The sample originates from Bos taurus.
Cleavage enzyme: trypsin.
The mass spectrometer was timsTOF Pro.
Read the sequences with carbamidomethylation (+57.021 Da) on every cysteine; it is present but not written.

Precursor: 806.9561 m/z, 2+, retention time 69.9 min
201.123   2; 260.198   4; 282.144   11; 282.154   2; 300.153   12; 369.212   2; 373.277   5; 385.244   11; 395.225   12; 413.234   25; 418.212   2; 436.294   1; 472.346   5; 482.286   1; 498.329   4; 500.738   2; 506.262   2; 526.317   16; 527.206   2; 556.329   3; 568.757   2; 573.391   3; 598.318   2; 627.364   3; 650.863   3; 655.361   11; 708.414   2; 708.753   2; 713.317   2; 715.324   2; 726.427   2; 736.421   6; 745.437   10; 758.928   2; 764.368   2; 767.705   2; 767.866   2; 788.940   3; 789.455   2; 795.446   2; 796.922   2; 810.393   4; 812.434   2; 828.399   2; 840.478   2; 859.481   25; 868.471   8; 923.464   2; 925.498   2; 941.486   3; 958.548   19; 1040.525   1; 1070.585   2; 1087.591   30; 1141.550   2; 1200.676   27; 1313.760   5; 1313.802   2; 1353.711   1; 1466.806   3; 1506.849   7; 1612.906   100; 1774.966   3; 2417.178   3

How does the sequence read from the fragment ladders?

For precursor m/z 806.9561 and charge 2+: neutral mass 1611.898 Da.

y-ion series, C-terminus onward, starting at 19.018 (water plus a proton):
y2 260.198: +241.180 = a mass that would fit K + L/I
y3 373.277: +113.079 = L/I
y4 472.346: +99.069 = V
y5 573.391: +101.045 = T
y7 745.437: +172.046 = a mass that would fit D + G
y8 859.481: +114.044 = N
y9 958.548: +99.067 = V
y10 1087.591: +129.043 = E
y11 1200.676: +113.085 = L/I
y12 1313.760: +113.084 = L/I
Between the last y ion and the whole peptide (MH+): 299.14 = a mass that would fit L/I + W

b series, reading in from the N-terminus, initial value a proton (1.007):
b? 300.153: +299.146 = a mass that would fit L/I + W
b? 413.234: +113.081 = L/I
b? 526.317: +113.083 = L/I
b? 655.361: +129.044 = E
b? 868.471: +213.110 = a mass that would fit G + R, or N + V
b? 925.498: +57.027 = G
b? 1040.525: +115.027 = D
b? 1353.711: +313.186 = an unassigned stretch
b? 1466.806: +113.095 = L/I
Last b ion to whole peptide (MH+, less water): 128.09 = K

These steps get as far as <gap 299.146>LLEVNGDTVLLK, leaving the gaps open. I and L are not distinguished.

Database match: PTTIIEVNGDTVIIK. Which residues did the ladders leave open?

The gap of 299.146 is PTT, calculated 299.148.
Total: 1611.908 Da calculated, 1611.898 Da from the precursor.

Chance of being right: 0.99
Identified fragments:
m/z 201.12: TV internal
m/z 260.20: y2
m/z 282.14: b3-H2O
m/z 300.15: b3
m/z 373.28: y3
m/z 385.24: a4
m/z 395.23: b4-H2O
m/z 413.23: b4
m/z 472.35: y4
m/z 526.32: b5
m/z 573.39: y5
m/z 627.36: a6
m/z 655.36: b6
m/z 736.42: b7-H2O
m/z 745.44: y7
m/z 840.48: a8
m/z 859.48: y8
m/z 868.47: b8
m/z 925.50: b9
m/z 958.55: y9
m/z 1040.53: b10
m/z 1087.59: y10
m/z 1141.55: b11
m/z 1200.68: y11
m/z 1313.76: y12
m/z 1353.71: b13
m/z 1466.81: b14
m/z 1612.91: prec